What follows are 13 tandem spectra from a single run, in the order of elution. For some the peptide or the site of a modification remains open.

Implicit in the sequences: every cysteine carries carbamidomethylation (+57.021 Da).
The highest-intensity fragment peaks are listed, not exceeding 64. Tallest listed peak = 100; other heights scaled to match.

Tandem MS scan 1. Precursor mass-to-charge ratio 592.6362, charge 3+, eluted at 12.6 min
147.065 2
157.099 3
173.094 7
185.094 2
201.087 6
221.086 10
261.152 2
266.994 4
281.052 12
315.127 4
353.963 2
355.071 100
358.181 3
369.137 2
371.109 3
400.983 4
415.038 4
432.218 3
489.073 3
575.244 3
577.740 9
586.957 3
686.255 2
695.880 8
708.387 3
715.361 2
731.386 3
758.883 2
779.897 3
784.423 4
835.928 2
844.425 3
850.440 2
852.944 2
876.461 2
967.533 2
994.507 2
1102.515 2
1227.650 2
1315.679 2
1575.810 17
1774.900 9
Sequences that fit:
- AENAYDSIKHSSLVNK	0.90
What each peak is: a2 at 173.094, b2 at 201.087, y2 at 261.152, b3 at 315.127, b4-NH3 at 369.137, parent-NH3^3+ at 586.957, y12^2+ at 695.880, y13^2+ at 731.386, y14-NH3^2+ at 779.897, y7 at 784.423, y15-NH3^2+ at 844.425, y15^2+ at 852.944, y11 at 1227.650, y14 at 1575.810

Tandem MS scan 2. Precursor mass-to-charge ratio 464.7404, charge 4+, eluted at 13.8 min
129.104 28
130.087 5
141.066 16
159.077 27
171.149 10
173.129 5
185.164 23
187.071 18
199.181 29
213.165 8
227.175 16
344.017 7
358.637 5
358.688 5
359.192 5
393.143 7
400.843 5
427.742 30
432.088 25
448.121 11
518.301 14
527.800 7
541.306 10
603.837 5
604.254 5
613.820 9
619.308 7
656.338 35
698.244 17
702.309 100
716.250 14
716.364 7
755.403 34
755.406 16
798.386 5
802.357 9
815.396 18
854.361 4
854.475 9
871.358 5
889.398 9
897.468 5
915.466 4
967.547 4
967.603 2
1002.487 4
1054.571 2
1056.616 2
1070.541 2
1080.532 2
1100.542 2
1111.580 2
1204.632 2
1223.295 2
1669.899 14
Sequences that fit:
- GEVKSEGDSLVVDGHSIK	0.90
What each peak is: y1-NH3 at 130.087, a2 at 159.077, b2 at 187.071, y8^2+ at 427.742, y10^2+ at 527.800, y5 at 541.306, y12^2+ at 613.820, y6 at 656.338, y7 at 755.403, b8 at 802.357, y8 at 854.475, b9 at 889.398, y9 at 967.547, b10 at 1002.487, y10 at 1054.571, y16 at 1669.899

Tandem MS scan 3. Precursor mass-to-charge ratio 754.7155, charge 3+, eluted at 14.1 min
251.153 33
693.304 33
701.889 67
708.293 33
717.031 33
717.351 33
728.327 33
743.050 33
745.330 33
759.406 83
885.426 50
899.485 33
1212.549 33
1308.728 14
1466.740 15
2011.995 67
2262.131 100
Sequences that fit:
- IHGEINEYQQKYPDFKPR	0.60
- something else	0.40
What each peak is: b2 at 251.153, y6 at 759.406, b10 at 1212.549, y16 at 2011.995, parent at 2262.131

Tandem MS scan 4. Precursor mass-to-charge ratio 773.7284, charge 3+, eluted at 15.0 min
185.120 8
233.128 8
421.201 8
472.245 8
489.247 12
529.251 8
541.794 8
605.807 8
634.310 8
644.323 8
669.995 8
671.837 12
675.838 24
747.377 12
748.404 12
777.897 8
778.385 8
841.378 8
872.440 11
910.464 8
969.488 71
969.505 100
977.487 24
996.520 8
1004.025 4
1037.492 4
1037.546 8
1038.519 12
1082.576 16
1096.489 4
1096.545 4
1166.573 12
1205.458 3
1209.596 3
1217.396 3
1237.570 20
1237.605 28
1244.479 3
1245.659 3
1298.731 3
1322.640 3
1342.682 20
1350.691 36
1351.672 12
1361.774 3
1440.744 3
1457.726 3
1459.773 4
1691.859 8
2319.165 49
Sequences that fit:
- LAEWKHPDPYIPPCRPGGTK	0.90
What each peak is: b8^2+ at 489.247, b9-NH3^2+ at 529.251, y10^2+ at 541.794, y12^2+ at 671.837, b11^2+ at 675.838, y14^2+ at 777.897, y8 at 872.440, y16^2+ at 910.464, y9 at 969.488, b8 at 977.487, y10 at 1082.576, b10 at 1237.605, y11 at 1245.659, y12 at 1342.682, b11 at 1350.691, y13 at 1457.726, y15 at 1691.859, parent at 2319.165

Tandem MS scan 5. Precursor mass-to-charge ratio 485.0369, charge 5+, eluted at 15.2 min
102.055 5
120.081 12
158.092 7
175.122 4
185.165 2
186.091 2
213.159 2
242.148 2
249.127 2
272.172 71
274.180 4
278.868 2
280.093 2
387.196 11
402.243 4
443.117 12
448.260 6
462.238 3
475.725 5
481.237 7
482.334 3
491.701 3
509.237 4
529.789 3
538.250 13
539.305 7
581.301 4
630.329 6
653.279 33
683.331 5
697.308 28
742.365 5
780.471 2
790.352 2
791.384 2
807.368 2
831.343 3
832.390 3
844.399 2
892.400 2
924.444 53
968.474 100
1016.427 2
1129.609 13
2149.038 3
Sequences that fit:
- NASTQERNDFEAYDKIHNIR	0.90
What each peak is: imm(E) at 102.055, imm(F) at 120.081, a2 at 158.092, y1 at 175.122, b2 at 186.091, y3 at 402.243, y7^2+ at 448.260, y8^2+ at 529.789, y4 at 539.305, y16^3+ at 683.331, y6 at 780.471, b9 at 1016.427, y9 at 1129.609, y17 at 2149.038

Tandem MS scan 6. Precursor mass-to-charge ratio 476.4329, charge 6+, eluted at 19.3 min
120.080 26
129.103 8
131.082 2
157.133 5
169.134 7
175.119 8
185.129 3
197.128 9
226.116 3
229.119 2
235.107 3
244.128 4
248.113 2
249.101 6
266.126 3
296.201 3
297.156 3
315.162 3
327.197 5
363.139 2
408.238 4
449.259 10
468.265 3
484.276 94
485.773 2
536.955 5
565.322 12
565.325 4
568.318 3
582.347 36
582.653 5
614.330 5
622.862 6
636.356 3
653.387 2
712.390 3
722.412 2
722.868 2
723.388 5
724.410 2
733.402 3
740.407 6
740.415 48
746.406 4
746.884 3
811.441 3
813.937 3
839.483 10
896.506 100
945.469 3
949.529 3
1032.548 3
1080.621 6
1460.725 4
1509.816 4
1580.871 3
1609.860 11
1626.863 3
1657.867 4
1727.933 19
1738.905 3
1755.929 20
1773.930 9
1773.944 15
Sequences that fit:
- QHNLTRPDGPKPVVSFIAGVSAPPGRR	0.90
What each peak is: imm(F) at 120.080, internal-IA-CO at 157.133, internal-PV-CO at 169.134, y1 at 175.119, internal-IA at 185.129, internal-PV at 197.128, internal-GVS-H2O at 226.116, internal-SF at 235.107, internal-GVS at 244.128, b2-H2O at 248.113, b2-NH3 at 249.101, b2 at 266.126, y6^2+ at 327.197, b3-NH3 at 363.139, internal-PPGR at 408.238, y4-NH3 at 468.265, y10^2+ at 484.276, y5-NH3 at 565.322, y5 at 582.347, y6-NH3 at 636.356, y6 at 653.387, y7-H2O at 722.412, y7-NH3 at 723.388, y7 at 740.415, b15^2+ at 813.937, y8 at 839.483, y9 at 896.506, y10-H2O at 949.529, y11 at 1080.621, b15-NH3 at 1609.860, b15 at 1626.863, b16-H2O at 1755.929, b16 at 1773.944

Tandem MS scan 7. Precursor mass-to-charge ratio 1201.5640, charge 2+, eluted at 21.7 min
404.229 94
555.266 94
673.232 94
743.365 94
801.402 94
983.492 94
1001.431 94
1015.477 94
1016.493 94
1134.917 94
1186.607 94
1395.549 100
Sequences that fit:
- LGSENVTTDVEQNVDVHGADFR	0.60
- something else	0.40
What each peak is: y13^2+ at 743.365, y7 at 801.402, y9 at 1015.477, b10 at 1016.493

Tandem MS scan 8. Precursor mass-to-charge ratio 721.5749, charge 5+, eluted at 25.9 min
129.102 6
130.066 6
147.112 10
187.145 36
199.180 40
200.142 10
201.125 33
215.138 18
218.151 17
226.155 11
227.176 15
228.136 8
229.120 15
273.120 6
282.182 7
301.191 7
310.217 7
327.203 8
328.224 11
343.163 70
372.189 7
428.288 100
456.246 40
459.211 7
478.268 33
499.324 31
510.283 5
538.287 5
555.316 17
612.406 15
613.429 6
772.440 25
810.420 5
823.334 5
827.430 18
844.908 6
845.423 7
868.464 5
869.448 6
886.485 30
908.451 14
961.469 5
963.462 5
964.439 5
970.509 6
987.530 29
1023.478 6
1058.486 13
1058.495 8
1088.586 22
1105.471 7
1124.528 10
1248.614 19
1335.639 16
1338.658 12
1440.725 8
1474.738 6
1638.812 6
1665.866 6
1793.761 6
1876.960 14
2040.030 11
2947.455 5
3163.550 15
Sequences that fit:
- IITLTDPERPEIADYPNPKPEFAQFKDPYAK	0.90
What each peak is: y1-H2O at 129.102, y1 at 147.112, a2 at 199.180, y2-NH3 at 201.125, y2 at 218.151, b2 at 227.176, b3-H2O at 310.217, b3 at 328.224, y4 at 478.268, y7 at 868.464, y12 at 1440.725, y28^2+ at 1638.812, y14 at 1665.866, y16 at 1876.960, y17 at 2040.030, y25 at 2947.455, y27 at 3163.550
Probable co-eluting peptide: DINIVSNASCTTNCLAPLAK (3+), giving b2 at 229.120, b3 at 343.163, y4 at 428.288, b4 at 456.246, y5 at 499.324, b5 at 555.316, y6 at 612.406, y7 at 772.440, b8 at 827.430, y8 at 886.485, y9 at 987.530, y10 at 1088.586, y11 at 1248.614, y12 at 1335.639

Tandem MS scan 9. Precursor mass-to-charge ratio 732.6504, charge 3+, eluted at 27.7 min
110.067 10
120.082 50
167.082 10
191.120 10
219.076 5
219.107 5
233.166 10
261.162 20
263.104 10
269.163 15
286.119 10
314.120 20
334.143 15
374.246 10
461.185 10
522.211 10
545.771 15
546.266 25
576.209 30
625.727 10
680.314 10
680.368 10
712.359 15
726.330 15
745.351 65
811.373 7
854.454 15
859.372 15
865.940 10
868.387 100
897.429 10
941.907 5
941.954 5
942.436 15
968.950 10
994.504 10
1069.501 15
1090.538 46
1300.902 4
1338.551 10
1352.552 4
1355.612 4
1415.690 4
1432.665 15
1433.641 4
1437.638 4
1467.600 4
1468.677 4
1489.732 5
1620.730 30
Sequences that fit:
- [Gln->pyro-Glu]-QMAFDMGYAESQKAEQEHI	0.90
What each peak is: imm(F) at 120.082, internal-FD at 263.104, y2 at 269.163, a3 at 286.119, b3 at 314.120, b4 at 461.185, b5 at 576.209, y6 at 726.330, y13^2+ at 745.351, y15-H2O^2+ at 859.372, y15^2+ at 868.387, y16^2+ at 941.907, y12 at 1432.665, y14 at 1620.730

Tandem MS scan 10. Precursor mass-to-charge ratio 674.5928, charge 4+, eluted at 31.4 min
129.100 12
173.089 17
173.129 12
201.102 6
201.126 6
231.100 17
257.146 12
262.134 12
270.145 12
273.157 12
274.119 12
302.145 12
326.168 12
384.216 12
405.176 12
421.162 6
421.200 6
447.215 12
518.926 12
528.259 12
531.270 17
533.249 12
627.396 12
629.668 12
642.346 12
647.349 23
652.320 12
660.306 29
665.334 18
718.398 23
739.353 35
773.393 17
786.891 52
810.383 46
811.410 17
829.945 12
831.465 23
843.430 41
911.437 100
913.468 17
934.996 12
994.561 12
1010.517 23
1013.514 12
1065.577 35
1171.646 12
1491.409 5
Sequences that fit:
- HFVFELKSPEDVSGLVTASCLMTK	0.90
What each peak is: internal-VT-CO at 173.129, internal-VT at 201.126, y8-H2O^2+ at 447.215, b4 at 531.270, y5 at 652.320, b5 at 660.306, b11^2+ at 665.334, y6 at 739.353, b6 at 773.393, b14^2+ at 786.891, y7 at 810.383, b15^2+ at 843.430, y8 at 911.437, y9 at 1010.517, b19-H2O^2+ at 1013.514

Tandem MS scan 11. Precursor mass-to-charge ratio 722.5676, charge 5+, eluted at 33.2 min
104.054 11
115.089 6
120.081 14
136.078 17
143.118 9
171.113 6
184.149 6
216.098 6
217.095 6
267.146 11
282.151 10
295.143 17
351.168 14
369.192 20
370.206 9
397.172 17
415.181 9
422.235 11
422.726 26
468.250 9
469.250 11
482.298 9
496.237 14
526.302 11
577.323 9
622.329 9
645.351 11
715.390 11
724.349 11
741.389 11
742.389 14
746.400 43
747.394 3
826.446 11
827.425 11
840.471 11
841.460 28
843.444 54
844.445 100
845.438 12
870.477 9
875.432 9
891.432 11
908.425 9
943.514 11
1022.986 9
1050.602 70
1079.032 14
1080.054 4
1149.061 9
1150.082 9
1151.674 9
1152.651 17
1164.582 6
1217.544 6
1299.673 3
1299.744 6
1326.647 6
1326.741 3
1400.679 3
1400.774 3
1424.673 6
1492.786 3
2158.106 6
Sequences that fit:
- EGIDVFNLDKPIFEGSGTMKDPYLVPTYIGHR	0.60
- something else	0.40
What each peak is: imm(M) at 104.054, imm(F) at 120.081, imm(Y) at 136.078, y3 at 369.192, b4-H2O at 397.172, b4 at 415.181, y7^2+ at 422.235, b5-H2O at 496.237, y5 at 645.351, y6 at 746.400, y7 at 843.444, y14^2+ at 845.438

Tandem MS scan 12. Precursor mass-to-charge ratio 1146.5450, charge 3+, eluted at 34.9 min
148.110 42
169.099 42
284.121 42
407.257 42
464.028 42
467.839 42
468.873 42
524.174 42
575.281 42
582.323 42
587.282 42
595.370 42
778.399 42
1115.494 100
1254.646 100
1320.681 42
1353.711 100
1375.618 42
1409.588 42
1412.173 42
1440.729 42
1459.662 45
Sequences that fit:
- [Gln->pyro-Glu]-QKEVFSWRDPTQEDPEEVEAAEYGLNFIK	0.60
- something else	0.40
What each peak is: y3 at 407.257, y11 at 1254.646, y12 at 1353.711, y24^2+ at 1412.173

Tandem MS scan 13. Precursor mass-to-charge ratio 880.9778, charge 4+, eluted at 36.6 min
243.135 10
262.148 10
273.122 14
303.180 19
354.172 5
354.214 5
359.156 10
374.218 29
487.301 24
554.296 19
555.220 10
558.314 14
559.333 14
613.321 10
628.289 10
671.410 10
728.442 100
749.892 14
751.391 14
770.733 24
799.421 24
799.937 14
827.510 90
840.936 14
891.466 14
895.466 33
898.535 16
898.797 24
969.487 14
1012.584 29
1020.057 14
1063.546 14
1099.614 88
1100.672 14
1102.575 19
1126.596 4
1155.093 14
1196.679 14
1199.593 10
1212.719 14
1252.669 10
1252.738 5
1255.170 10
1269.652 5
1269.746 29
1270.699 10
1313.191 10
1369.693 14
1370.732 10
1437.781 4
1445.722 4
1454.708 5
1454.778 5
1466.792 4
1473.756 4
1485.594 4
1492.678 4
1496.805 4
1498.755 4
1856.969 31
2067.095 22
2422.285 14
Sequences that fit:
- TPGHPERLDVPGIEVTTGPLGQGISNAVGLALAQR	0.90
What each peak is: internal-IE at 243.135, internal-SNA at 273.122, y2 at 303.180, y3 at 374.218, y4 at 487.301, y6 at 671.410, y7 at 728.442, b14^2+ at 749.892, b22^3+ at 751.391, b15^2+ at 799.421, y8 at 827.510, b16-H2O^2+ at 840.936, b17-H2O^2+ at 891.466, y9 at 898.535, b27^3+ at 898.797, y10 at 1012.584, y11 at 1099.614, b10 at 1102.575, b22^2+ at 1126.596, b23^2+ at 1155.093, y12 at 1212.719, b25^2+ at 1255.170, y13 at 1269.746, y15-NH3 at 1437.781, b30-NH3^2+ at 1473.756, b14 at 1498.755, b18 at 1856.969, b20 at 2067.095, b24 at 2422.285

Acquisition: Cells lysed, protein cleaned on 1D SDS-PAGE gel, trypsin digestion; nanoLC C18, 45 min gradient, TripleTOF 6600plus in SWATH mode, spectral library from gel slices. The peptides come from proteins digested with trypsin. Spectra from TripleTOF 6600+.